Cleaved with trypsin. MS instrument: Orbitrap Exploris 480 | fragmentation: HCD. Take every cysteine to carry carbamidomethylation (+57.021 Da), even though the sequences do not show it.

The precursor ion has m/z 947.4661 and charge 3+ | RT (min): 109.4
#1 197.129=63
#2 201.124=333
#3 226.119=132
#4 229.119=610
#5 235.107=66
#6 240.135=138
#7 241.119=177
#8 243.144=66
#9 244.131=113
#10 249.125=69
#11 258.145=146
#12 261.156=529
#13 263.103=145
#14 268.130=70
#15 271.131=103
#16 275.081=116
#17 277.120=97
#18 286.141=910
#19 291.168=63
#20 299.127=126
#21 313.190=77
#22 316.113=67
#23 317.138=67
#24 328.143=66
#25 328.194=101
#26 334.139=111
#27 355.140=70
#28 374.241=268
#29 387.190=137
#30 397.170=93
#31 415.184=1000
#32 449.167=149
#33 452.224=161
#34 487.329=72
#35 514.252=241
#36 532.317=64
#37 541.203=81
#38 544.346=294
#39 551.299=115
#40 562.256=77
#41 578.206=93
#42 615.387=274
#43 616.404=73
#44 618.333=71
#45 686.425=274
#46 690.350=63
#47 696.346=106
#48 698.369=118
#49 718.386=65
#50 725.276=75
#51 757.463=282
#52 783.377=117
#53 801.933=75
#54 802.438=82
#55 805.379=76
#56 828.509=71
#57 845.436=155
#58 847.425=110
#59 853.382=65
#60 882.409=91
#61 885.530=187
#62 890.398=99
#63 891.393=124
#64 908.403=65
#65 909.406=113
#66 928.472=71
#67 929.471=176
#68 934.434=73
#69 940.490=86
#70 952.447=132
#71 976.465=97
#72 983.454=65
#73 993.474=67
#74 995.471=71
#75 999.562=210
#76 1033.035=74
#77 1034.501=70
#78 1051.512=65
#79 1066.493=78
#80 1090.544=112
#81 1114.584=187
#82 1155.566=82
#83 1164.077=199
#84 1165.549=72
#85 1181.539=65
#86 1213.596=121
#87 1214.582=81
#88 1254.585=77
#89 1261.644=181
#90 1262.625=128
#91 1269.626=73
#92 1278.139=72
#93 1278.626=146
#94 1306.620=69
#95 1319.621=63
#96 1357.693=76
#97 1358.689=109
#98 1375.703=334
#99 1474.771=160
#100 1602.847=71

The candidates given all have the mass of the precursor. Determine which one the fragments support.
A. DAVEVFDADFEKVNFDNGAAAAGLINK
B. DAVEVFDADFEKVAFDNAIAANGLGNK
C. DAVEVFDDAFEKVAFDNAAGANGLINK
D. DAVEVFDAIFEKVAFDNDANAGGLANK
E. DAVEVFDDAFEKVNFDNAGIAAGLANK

A
How many b and y ions match? 24 for A, 13 for B, 16 for C, 10 for D and 18 for E.

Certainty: secure
Identified fragments:
261.156  y2
374.241  y3
487.329  y4
544.346  y5
615.387  y6
686.425  y7
757.463  y8
828.509  y9
885.530  y10
999.562  y11
1114.584  y12
1261.644  y13
1375.703  y14
1474.771  y15
1602.847  y16
801.933  y16++
1033.035  y20++
1090.544  y21++
1164.077  y22++
1213.596  y23++
1278.139  y24++
286.141  b3
415.184  b4
514.252  b5
243.144  y2-H2O
244.131  y2-NH3
1357.693  y14-H2O
1358.689  y14-NH3
1155.566  y22-NH3++
1269.626  y24-NH3++
268.130  b3-H2O
397.170  b4-H2O
258.145  a3
387.190  a4
201.124  internal-VE-CO
229.119  internal-VE
235.107  internal-FD-CO
249.125  internal-FE-CO
263.103  internal-FD
277.120  internal-FE
313.190  internal-AAGL
334.139  internal-FDA
449.167  internal-FDAD
802.438  y16++ isotope